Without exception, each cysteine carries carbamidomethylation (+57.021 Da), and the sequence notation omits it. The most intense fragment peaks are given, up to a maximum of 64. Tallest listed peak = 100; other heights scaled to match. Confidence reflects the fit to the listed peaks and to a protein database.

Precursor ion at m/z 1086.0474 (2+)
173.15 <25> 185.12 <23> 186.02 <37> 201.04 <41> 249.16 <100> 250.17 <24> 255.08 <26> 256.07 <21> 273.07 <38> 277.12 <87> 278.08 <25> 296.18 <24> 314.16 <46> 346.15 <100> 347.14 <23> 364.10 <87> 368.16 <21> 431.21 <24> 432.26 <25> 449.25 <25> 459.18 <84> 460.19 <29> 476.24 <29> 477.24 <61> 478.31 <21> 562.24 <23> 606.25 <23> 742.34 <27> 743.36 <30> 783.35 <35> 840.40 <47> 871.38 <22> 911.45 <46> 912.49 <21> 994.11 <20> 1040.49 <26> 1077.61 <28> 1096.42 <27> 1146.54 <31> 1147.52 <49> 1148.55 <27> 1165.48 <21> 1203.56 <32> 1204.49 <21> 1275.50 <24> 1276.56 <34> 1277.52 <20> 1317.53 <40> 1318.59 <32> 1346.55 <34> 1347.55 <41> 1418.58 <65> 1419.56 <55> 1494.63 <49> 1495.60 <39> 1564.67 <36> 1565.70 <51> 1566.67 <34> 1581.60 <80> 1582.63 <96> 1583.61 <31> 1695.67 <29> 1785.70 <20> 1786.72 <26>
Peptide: YISLIYTNYEAGK(+8.01)DDYVK(+8.01), probability 0.99
Mods: a heavy SILAC label on K13 and a heavy SILAC label on K18; Formula: C88[13C]12H147N17[15N]4O32; Precursor error: -0.1 ppm; Intensity explained: 50%; Source protein: Glutathione S-transferase P (GSTP1, P09211); Taxon: Homo sapiens; Neutral mass: 2170.080 Da
Identified fragments:
249.16 → a2
277.12 → b2
346.15 → b3-H2O
364.10 → b3
449.25 → a4
459.18 → b4-H2O
460.19 → b4-H2O isotope
477.24 → b4
478.31 → b4 isotope
562.24 → a5
783.35 → y6
840.40 → y7
911.45 → y8
912.49 → y8 isotope
1040.49 → y9
1203.56 → y10
1204.49 → y10 isotope
1317.53 → y11
1318.59 → y11 isotope
1418.58 → y12
1419.56 → y12 isotope
1581.60 → y13
1582.63 → y13 isotope

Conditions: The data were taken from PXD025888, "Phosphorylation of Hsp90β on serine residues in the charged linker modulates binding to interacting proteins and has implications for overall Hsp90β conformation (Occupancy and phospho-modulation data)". Organism of origin: Homo sapiens. Spectra were acquired on Orbitrap Fusion. MS2 resolution: low (0.5 m/z tolerance).